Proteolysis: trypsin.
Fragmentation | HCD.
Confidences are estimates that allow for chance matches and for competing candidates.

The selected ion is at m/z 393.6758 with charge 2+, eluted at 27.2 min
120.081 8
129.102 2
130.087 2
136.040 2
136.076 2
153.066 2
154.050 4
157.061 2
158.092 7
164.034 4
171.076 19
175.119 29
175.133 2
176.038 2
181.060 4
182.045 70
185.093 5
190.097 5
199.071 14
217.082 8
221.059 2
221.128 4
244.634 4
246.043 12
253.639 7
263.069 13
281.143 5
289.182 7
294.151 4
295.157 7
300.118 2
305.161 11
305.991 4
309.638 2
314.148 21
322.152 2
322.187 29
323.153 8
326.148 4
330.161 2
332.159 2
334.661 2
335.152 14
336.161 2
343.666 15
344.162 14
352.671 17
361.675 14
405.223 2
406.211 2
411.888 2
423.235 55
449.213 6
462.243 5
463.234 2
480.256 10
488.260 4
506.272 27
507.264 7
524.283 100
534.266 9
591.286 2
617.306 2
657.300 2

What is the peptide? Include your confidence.
DM[Oxidation]TTFR (prob. 99%)

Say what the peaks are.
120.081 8 imm(F)
129.102 2 ?
130.087 2 ?
136.040 2 ?
136.076 2 ?
153.066 2 ?
154.050 4 ?
157.061 2 ?
158.092 7 y1-NH3
164.034 4 ?
171.076 19 ?
175.119 29 y1
175.133 2 ?
176.038 2 ?
181.060 4 ?
182.045 70 ?
185.093 5 ?
190.097 5 ?
199.071 14 b2-CH4SO
217.082 8 ?
221.059 2 ?
221.128 4 ?
244.634 4 ?
246.043 12 ?
253.639 7 y4-H2O++
263.069 13 b2
281.143 5 ?
289.182 7 ?
294.151 4 ?
295.157 7 ?
300.118 2 b3-CH4SO
305.161 11 y2-NH3
305.991 4 ?
309.638 2 ?
314.148 21 ?
322.152 2 ?
322.187 29 y2
323.153 8 ?
326.148 4 ?
330.161 2 ?
332.159 2 ?
334.661 2 ?
335.152 14 ?
336.161 2 y5++
343.666 15 ?
344.162 14 ?
352.671 17 ?
361.675 14 precursor-CH4SO++
405.223 2 y3-H2O
406.211 2 y3-NH3
411.888 2 ?
423.235 55 y3
449.213 6 ?
462.243 5 ?
463.234 2 ?
480.256 10 ?
488.260 4 ?
506.272 27 y4-H2O
507.264 7 ?
524.283 100 y4
534.266 9 ?
591.286 2 ?
617.306 2 ?
657.300 2 ?